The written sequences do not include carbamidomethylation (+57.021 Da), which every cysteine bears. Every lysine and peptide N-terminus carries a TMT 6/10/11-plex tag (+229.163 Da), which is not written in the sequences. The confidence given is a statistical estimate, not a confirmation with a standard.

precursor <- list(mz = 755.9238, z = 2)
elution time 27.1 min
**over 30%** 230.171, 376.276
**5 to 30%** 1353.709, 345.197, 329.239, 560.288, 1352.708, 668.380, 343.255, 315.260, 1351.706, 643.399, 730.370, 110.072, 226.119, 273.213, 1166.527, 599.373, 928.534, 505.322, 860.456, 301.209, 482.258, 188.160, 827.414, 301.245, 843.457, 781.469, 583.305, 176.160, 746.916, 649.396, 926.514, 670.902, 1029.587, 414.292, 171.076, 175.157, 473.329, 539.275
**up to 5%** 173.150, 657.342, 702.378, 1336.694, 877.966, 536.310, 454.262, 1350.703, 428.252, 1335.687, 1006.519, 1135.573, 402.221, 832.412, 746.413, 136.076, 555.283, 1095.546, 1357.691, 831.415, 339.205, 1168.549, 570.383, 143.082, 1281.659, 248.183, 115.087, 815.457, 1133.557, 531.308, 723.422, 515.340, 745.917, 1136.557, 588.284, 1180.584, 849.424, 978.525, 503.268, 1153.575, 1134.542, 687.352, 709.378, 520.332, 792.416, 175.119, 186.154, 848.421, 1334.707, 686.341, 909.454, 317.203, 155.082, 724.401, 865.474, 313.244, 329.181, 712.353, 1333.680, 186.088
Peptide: DHTFLYEK
Est. probability: 0.99
Competing matches: nothing close
Mods: only the fixed ones
Formula: C65[13C]8H109N13[15N]2O19
Theoretical neutral mass: 1509.8233 Da
Mass error: +6.4 ppm
Share of listed intensity explained: 41%
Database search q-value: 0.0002
From protein: Ergosterol biosynthetic protein 28 homolog (ERG28, Q9UKR5)
Protein's organism: Homo sapiens
Observed mass: 1509.833 Da
Peak assignments: 230.17 is whole tag; 376.28 is y1; 345.20 is b1; 668.38 is y3; 730.37 is b4; 110.07 is imm(H); 928.53 is y5; 505.32 is y2; 482.26 is b2; 843.46 is b5; 781.47 is y4; 583.31 is b3; 746.92 is prec-18(2+); 1029.59 is y6; 702.38 is a4; 454.26 is a2; 1006.52 is b6; 1135.57 is b7; 136.08 is imm(Y); 815.46 is a5; 978.53 is a6; 317.20 is a1; 712.35 is b4-18

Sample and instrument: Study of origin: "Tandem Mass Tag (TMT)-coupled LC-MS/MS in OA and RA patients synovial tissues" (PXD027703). The sample derives from Homo sapiens. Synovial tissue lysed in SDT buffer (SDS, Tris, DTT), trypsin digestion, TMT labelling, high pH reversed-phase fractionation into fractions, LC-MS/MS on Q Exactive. Sample conditions: run type: fraction series; material: synovial tissue; mixed groups: rheumatoid arthritis pools and osteoarthritis pools; extract: high pH reversed-phase peptide fraction. Digest: trypsin. Measured on Q Exactive (HCD).